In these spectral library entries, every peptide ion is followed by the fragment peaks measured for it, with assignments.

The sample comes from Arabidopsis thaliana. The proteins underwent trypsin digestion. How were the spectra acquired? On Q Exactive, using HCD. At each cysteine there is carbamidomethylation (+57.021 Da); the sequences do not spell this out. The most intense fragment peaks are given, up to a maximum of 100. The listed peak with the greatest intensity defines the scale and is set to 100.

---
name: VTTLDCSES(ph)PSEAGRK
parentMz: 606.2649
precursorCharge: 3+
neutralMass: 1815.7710
m_z: [155.118,169.134,173.129,175.107,183.113,185.093,187.144,201.123,203.103,209.104,215.139,216.140,221.129,226.237,226.252,248.070,266.150,276.065,284.160,298.176,303.177,330.167,360.236,372.704,395.194,397.244,407.214,431.214,431.272,446.136,456.203,471.737,500.898,506.900,515.255,528.576,528.911,533.555,539.559,540.584,555.924,556.776,560.316,561.237,561.605,561.934,564.243,567.243,567.937,572.983,573.240,573.603,582.024,582.274,582.528,586.758,594.258,600.262,601.256,602.272,635.751,643.777,644.256,647.348,652.781,700.322,701.769,706.332,709.321,709.823,726.389,739.332,744.399,750.844,758.312,759.846,769.353,786.395,792.362,799.831,801.361,808.835,810.371,813.425,815.368,841.349,850.356,859.359,864.340,864.857,911.396,939.388,942.465,1011.483,1029.500,1127.476,1189.528,1190.538,1304.558,1402.541]
rel: [4,6,66,5,15,5,35,58,5,7,11,4,4,5,29,3,4,6,26,3,4,9,8,19,3,4,12,4,16,3,4,6,11,4,4,17,20,10,7,6,7,4,9,7,7,15,4,3,4,3,5,13,7,11,8,5,33,7,3,3,5,7,20,9,49,5,52,3,19,20,5,3,32,6,35,69,4,3,6,7,3,100,28,8,5,6,5,37,4,4,5,4,8,4,11,4,3,4,9,5]
ion: [null,null,"a2+","int. TT-CO","b2-H2O+","int. PS","int. TL-CO","b2+","int. TT",null,"int. TL","y4++",null,null,null,"int. CS",null,"int. DC","b3-H2O+",null,null,"int. TLD","y3+","y7++",null,"b4-H2O+","y8-H3PO4++","int. TTLD","y4+",null,"y8++","y9-H3PO4++",null,null,"y10-H3PO4++",null,null,null,"y14+++",null,null,null,"y5+",null,null,null,"y10++",null,null,null,"y15+++","parent-H3PO4+++",null,null,null,null,null,"parent-H2O+++",null,null,null,null,"y11++","y6+","y12-H3PO4++",null,"y12++",null,"y13-H3PO4++","y13-H3PO4++ iso1","y7-H2O+",null,"y7+",null,"y13++","y14-H3PO4++",null,null,null,"y14-H2O++",null,"y14++","y15-H3PO4++","y8-H3PO4+",null,null,"y15-H2O++","y15++",null,null,"y8+",null,"y9-H3PO4+",null,"y10-H3PO4+","y10+","y11-H3PO4+","y11-H3PO4+ iso1","y12-H3PO4+","y12+"]
Confidence: 99%

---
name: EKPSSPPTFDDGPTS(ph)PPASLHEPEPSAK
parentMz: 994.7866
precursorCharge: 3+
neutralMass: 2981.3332
m_z: [218.150,222.124,226.248,240.134,244.165,254.113,258.146,272.124,272.172,285.134,345.176,402.235,511.250,529.263,558.254,560.192,628.331,673.282,680.349,712.343,714.858,720.367,757.376,763.847,780.040,780.374,788.874,789.377,814.884,818.700,823.890,833.413,860.298,870.411,876.750,886.439,891.411,894.434,895.426,897.421,903.737,908.433,909.075,922.939,929.288,936.427,937.407,937.904,941.447,944.410,944.786,945.434,946.905,947.457,949.426,950.120,954.900,955.907,956.122,962.127,968.300,976.399,984.415,985.923,986.878,988.782,989.324,996.479,997.451,998.432,1005.427,1007.370,1007.515,1086.505,1094.546,1169.553,1173.443,1178.554,1179.036,1183.536,1201.539,1227.547,1238.581,1239.585,1242.563,1262.651,1268.547,1271.054,1282.567,1291.061,1292.084,1305.105,1314.115,1314.615,1359.691,1363.106,1423.679,1507.674,1525.683,2939.186]
rel: [6,10,24,61,7,6,7,5,15,8,5,36,16,18,6,6,33,9,76,11,9,9,10,5,6,10,7,32,6,8,17,6,10,15,13,7,22,12,7,8,5,18,30,5,6,7,5,8,8,8,6,22,91,11,8,16,5,8,39,31,6,5,9,14,10,100,6,18,13,5,9,9,6,6,11,13,6,13,18,7,20,28,7,8,6,13,5,5,5,5,7,10,8,14,23,30,10,9,18,6]
ion: ["y2+",null,null,"b2-H2O+",null,"int. PSS-H2O","b2+","int. PSS",null,null,null,"y4+","b5-H2O+","b5+","int. PPTFD",null,"y6+","int. PPTFDD","y13++",null,"y14-H3PO4++",null,"y7+","y14++",null,null,null,null,null,null,null,null,null,null,null,null,"y17++","y8+",null,null,null,null,"y26+++",null,null,null,null,null,null,null,null,null,null,null,null,null,null,null,null,"parent-H3PO4+++",null,null,null,null,null,"parent-H2O+++",null,null,null,null,null,null,"y9+","b10+","y10+",null,null,"y23-H3PO4++",null,"b11-H2O+","b11+","y23++",null,null,null,null,null,"y24++",null,"b24++",null,null,"y26-H3PO4++","y26-H3PO4++ iso1","y13+","y26++",null,null,"b15-H3PO4+",null]
Confidence: 99%